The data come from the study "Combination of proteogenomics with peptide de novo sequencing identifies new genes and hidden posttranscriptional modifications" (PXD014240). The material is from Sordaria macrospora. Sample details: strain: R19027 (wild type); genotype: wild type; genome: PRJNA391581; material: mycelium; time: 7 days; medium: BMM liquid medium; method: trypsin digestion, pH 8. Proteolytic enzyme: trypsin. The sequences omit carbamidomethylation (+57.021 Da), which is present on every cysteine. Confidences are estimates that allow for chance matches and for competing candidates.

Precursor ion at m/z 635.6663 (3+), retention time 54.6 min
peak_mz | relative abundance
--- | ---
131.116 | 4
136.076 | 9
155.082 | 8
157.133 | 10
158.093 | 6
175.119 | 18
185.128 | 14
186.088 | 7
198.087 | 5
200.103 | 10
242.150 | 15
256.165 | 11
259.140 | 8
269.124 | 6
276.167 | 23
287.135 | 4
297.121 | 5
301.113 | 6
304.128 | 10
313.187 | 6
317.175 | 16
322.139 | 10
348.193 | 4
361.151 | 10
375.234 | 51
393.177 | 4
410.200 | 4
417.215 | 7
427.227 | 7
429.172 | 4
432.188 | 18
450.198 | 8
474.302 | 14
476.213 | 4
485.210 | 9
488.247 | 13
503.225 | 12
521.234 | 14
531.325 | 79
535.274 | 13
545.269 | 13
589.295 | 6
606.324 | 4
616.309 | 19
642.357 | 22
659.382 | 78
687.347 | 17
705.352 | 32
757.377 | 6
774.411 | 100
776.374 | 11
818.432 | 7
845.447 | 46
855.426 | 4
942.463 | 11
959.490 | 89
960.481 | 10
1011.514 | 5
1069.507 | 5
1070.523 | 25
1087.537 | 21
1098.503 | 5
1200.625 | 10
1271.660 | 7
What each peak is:
- y1, 175.119
- y2, 276.167
- y3, 375.234
- y4, 474.302
- y5, 531.325
- y6, 659.382
- y7, 774.411
- y8, 845.447
- y9, 959.490
- y10, 1087.537
- y11, 1200.625
- y12, 1271.660
- b3, 200.103
- b4, 287.135
- b5, 450.198
- b6, 521.234
- b8, 705.352
- b9, 818.432
- y1-NH3, 158.093
- y2-NH3, 259.140
- y6-NH3, 642.357
- y7-NH3, 757.377
- y9-NH3, 942.463
- y10-NH3, 1070.523
- y10-H2O²⁺, 535.274
- b4-H2O, 269.124
- b5-H2O, 432.188
- b6-H2O, 503.225
- b7-H2O, 616.309
- b8-H2O, 687.347
- int. AL-CO, 157.133
- int. AL, 185.128
- int. NA, 186.088
- int. LQ, 242.150
- int. ALA, 256.165
- int. NAD, 301.113
- int. ASY-H2O, 304.128
- int. ALQ, 313.187
- int. ASY, 322.139
- int. YAL, 348.193
- int. ASYA, 393.177
- int. ALQN, 427.227
- int. QNAD, 429.172
- imm(Y), 136.076
Candidate sequences:
1. AGASYALALQNADQGVVTR - 0.99
Mods: none | Calculated monoisotopic mass: 1903.9752 Da | Mass error: +1.0 ppm | Explained intensity: 86% | Backbone bonds with an ion: 16 of 18 | Protein match: glutamate--tRNA ligase (SMACR_05130, A0A8S8ZMM9) | Neutral mass: 1903.977 Da | Order taken from the database: A1-A3